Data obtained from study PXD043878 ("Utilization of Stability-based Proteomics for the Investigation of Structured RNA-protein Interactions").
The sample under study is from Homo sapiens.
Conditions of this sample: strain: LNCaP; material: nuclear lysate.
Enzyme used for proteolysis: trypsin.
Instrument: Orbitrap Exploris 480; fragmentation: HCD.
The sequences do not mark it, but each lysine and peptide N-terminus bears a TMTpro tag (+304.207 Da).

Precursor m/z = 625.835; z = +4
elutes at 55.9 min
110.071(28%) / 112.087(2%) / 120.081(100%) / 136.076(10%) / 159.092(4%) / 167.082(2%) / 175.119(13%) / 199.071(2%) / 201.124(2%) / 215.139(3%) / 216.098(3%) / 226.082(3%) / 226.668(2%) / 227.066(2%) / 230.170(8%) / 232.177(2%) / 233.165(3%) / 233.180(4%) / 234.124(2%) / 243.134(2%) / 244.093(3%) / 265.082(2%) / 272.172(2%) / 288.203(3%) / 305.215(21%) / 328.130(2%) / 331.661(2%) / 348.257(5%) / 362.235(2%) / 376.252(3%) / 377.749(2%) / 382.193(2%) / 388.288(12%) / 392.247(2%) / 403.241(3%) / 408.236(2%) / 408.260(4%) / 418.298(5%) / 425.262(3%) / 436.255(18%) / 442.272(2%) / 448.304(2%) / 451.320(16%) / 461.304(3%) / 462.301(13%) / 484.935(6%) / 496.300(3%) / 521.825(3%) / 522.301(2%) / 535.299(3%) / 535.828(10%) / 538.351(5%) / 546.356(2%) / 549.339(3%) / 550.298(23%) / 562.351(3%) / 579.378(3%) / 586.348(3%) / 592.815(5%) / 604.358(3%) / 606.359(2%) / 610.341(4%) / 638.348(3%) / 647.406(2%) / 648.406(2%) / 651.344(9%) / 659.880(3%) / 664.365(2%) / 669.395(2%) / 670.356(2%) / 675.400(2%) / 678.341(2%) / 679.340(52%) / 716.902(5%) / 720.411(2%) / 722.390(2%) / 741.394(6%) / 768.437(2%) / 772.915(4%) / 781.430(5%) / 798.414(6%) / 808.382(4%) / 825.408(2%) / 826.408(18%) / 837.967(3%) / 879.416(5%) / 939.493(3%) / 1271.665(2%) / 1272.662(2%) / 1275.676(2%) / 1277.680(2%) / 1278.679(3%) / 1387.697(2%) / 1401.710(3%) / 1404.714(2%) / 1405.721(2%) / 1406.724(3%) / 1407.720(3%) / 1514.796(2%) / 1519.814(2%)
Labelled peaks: 175.119 = y1 +R | 288.203 = y2 +L | 425.262 = y3 +H | 496.300 = y4 +A | 610.341 = y5 +N | 521.825 = y6++ +K | 586.348 = y7++ +E | 659.880 = y8++ +F | 716.902 = y9++ +N | 781.430 = y10++ +E | 837.967 = y11++ +L | 436.255 = b1 +M | 550.298 = b2 +N | 679.340 = b3 +E | 826.408 = b4 +F | 939.493 = b5 +L | 408.236 = y3-NH3 | 772.915 = y10-NH3++ | 408.260 = a1 | 522.301 = a2 | 651.344 = a3 | 798.414 = a4 | 215.139 = LE-CO internal | 216.098 = NE-CO internal | 226.082 = NE-H2O internal | 243.134 = LE internal | 244.093 = NE internal | 562.351 = EK internal | 110.071 = H immonium | 112.087 = R-NH3 immonium | 120.081 = F immonium | 305.215 = cleaved tag
Candidate sequences:
* MNEFLENFEKNAHLR: confident
Molecular formula: C99[13C]14H176N26[15N]4O31S; Backbone bonds with an ion: 14 of 14; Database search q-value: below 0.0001; Protein: Protein NipSnap homolog 3A (NIPSNAP3A, Q9UFN0); Observed mass: 2499.311 Da; Stretches of unproven order: none